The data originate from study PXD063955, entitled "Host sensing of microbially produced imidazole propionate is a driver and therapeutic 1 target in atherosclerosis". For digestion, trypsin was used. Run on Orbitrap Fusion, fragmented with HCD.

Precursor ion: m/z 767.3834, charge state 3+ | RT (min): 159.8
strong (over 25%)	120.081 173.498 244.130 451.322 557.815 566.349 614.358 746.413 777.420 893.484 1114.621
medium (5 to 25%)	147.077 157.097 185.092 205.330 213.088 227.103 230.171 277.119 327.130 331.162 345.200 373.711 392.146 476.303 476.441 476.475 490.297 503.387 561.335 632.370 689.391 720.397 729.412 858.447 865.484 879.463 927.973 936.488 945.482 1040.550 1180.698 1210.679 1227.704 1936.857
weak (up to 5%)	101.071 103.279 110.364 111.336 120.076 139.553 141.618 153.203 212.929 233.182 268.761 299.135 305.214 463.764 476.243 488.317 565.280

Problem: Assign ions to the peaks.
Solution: 101.071 [immonium Q], 120.081 [immonium F], 305.214 [cleaved tag], 392.146 [int FED], 451.322 [y1], 490.297 [b2], 561.335 [b3], 566.349 [y2], 614.358 [b4-H2O], 632.370 [b4], 689.391 [b5], 729.412 [y3], 746.413 [b6], 858.447 [y4], 865.484 [a7], 893.484 [b7], 945.482 [y5], 1040.550 [b8]

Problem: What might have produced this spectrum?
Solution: (tmtpro)-GQAAGGFFEDASEYDK(tmtpro)
Match probability: 99%
Close rivals: n/a

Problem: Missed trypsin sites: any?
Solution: Missed sites: 0.

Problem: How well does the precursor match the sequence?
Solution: Using the theoretical m/z of 767.3824, one obtains an error of +1.3 ppm.

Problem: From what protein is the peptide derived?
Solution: Probable ATP-dependent RNA helicase DDX27 (Ddx27, Q921N6), residues 167 to 182.

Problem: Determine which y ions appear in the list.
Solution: y1, y2, y3, y4 and y5.